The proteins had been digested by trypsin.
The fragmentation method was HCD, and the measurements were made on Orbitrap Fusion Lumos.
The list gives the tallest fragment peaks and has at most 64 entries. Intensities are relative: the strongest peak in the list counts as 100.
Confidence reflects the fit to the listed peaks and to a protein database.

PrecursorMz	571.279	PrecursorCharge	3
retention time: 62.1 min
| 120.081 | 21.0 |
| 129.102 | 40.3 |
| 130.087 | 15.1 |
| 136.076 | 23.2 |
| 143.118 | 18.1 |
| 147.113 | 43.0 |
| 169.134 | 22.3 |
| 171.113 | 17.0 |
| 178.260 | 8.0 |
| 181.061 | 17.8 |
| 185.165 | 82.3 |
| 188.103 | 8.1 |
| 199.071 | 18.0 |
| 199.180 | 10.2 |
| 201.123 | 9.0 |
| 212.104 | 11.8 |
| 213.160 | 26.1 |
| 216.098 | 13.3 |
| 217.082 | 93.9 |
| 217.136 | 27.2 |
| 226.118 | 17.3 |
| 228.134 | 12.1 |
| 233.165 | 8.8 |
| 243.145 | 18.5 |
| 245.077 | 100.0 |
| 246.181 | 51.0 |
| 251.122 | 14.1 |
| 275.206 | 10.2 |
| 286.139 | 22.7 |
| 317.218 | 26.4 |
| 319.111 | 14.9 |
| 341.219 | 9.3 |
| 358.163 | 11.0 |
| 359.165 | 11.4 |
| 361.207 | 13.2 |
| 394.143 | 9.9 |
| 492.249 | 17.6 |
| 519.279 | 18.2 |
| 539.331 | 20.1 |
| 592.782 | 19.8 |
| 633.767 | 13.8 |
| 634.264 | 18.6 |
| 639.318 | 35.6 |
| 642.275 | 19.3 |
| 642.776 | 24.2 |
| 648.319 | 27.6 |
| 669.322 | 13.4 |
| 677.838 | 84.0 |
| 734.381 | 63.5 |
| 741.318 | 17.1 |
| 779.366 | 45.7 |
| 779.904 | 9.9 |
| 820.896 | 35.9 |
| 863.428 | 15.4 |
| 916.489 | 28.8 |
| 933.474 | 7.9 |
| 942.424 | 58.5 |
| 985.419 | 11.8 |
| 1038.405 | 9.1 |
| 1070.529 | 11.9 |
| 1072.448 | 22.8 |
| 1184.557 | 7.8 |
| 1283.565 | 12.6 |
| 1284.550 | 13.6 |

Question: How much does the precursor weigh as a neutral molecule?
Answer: 1710.815 Da, which is the difference m/z − 1.00728 multiplied by 3.

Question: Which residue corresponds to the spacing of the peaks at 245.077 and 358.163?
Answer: For a gap of 113.086, the match is leucine or isoleucine (L/I), with residue mass 113.084.

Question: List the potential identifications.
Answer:
- DELGLNKYMESDGIK (99%)

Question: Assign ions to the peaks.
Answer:
129.102: y1-H2O
130.087: y1-NH3
136.076: Y immonium
143.118: int(LG-CO)
147.113: y1
171.113: int(LG)
217.082: a2
228.134: int(LN)
243.145: int(NK)
245.077: b2
286.139: int(DGI)
317.218: y3
358.163: b3
519.279: y5
592.782: y10²⁺
648.319: y6
669.322: y12-NH3²⁺
677.838: y12²⁺
734.381: y13²⁺
779.366: y7
933.474: b8
942.424: y8
1070.529: y9
1184.557: y10

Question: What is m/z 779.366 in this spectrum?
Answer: The ion at m/z 779.366 is y7, corresponding to the last 7 residues (MESDGIK), charge 1+.